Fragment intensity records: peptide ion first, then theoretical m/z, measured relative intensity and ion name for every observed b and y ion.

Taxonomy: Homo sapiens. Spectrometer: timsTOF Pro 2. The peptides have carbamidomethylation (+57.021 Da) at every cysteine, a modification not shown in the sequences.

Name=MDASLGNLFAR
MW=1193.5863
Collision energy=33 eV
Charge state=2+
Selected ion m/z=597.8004
677.373=1000 y6
877.489=473 y8
405.144=385 b4
790.457=379 y7
575.249=321 b6
620.352=270 y5
393.224=259 y3
247.075=241 b2
948.526=235 y9
318.112=214 b3
949.445=158 b9
506.309=144 y4
1063.553=123 y10
//

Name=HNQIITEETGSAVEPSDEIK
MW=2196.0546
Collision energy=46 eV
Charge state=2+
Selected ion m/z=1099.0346
606.336=1000 b5
1066.516=854 b9
688.351=659 y6
965.469=626 b8
1591.733=553 y15
1509.718=488 b14
//

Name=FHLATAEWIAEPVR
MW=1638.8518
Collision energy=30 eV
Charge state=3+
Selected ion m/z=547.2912
571.320=1000 y5
956.462=742 b8
770.383=655 b7
570.303=603 b5
684.404=578 y6
371.240=575 y3
342.706=541 y6^2
478.735=528 b8^2
570.795=503 b10^2
398.219=488 b3
469.256=413 b4
870.483=388 y7
641.341=363 b6
500.283=311 y4
1069.547=292 b9
285.135=289 b2
500.267=270 y8^2
1269.626=217 b11
//

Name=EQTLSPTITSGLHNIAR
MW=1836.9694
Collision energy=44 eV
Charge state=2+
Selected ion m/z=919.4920
1279.712=1000 y12
473.283=939 y4
359.156=843 b3
472.240=761 b4
610.342=548 y5
968.527=533 y9
258.108=518 b2
559.272=513 b5
1479.828=482 y14
656.325=472 b6
867.480=462 y8
1366.744=457 y13
971.504=447 b9
1058.536=386 b10
780.448=228 y7
1365.701=208 b13
//

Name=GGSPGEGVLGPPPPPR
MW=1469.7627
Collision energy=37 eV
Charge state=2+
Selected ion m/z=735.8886
717.404=1000 y7
660.383=839 y6
641.289=748 b8
986.578=727 y10
754.373=581 b9
1269.695=448 y13
811.394=315 b10
1172.642=301 y12
//

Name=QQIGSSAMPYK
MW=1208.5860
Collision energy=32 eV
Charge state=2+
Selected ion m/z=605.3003
538.269=1000 y4
840.392=876 y8
609.307=816 y5
407.229=654 y3
783.371=423 y7
370.208=406 b3
1063.488=372 b10
953.476=350 y9
1081.535=235 y10
696.339=43 y6
//

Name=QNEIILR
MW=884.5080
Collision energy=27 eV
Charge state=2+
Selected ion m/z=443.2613
643.414=1000 y5
401.287=991 y3
288.203=918 y2
757.457=760 y6
372.151=692 b3
514.371=290 y4
//

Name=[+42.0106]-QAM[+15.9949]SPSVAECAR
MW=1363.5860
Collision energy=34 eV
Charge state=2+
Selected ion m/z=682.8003
830.371=1000 b8
535.229=956 y4
1119.445=854 b10
660.266=771 b6
759.334=548 b7
606.266=382 y5
705.335=287 y6
//

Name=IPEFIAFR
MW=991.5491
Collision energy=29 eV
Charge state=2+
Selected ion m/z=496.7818
879.472=1000 y7
782.420=644 y6
322.187=438 y2
487.255=424 b4
506.309=352 y4
653.377=288 y5
211.144=263 b2
393.224=242 y3
//

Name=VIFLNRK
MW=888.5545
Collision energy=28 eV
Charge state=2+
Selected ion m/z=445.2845
677.409=1000 y5
530.341=701 y4
303.214=200 y2
790.493=173 y6
417.257=151 y3
//

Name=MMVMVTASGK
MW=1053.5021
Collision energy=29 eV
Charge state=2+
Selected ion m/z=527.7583
362.157=1000 b3
792.428=727 y8
362.203=712 y4
693.360=662 y7
263.088=657 b2
463.251=510 y5
562.320=444 y6
923.469=141 y9
//

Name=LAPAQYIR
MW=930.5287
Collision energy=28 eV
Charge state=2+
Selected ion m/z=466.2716
747.415=1000 y6
650.362=526 y5
579.325=454 y4
451.266=421 y3
288.203=247 y2
818.452=219 y7
//

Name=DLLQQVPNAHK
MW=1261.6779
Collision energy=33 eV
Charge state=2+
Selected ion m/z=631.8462
1116.580=1000 b10
566.305=770 y5
921.490=678 y8
793.432=506 y7
665.373=421 y6
//

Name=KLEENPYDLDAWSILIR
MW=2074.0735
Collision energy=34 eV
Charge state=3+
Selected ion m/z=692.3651
858.520=1000 y7
917.455=1000 y15^2
1364.721=993 y11
601.403=716 y5
989.457=552 b8
973.547=507 y8
787.482=485 y6
1217.568=448 b10
614.314=440 b5
1201.658=440 y10
874.430=351 b7
1288.606=164 b11
//